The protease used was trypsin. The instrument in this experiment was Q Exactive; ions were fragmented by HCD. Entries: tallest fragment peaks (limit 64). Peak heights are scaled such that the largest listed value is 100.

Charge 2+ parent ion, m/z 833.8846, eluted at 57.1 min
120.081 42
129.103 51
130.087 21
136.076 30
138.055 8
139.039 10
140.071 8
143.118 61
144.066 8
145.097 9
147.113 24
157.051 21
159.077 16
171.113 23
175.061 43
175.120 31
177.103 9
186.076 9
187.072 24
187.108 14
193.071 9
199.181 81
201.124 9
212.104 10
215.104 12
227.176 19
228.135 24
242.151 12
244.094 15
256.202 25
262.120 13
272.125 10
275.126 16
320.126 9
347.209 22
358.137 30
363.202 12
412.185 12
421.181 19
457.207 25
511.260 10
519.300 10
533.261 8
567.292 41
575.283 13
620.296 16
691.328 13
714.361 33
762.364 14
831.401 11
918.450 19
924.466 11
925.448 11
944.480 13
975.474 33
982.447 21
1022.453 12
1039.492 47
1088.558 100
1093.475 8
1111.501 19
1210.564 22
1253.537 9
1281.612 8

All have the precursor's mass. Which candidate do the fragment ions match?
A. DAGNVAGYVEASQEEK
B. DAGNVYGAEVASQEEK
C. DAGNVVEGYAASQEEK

C - DAGNVVEGYAASQEEK. Totals of matched b and y ions: 9 for A, 9 for B and 12 for C.

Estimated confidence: near certain
Ions assigned:
ion	m/z
y1-18	129.10
b4	358.14
Y immonium	136.08
b5	457.21
y1	147.11
b2	187.07
y11	1210.56
y1-17	130.09
y9	982.45
y10	1111.50
y5	620.30
a2	159.08
b3	244.09
y7	762.36
y6	691.33
y4	533.26
y10-18	1093.48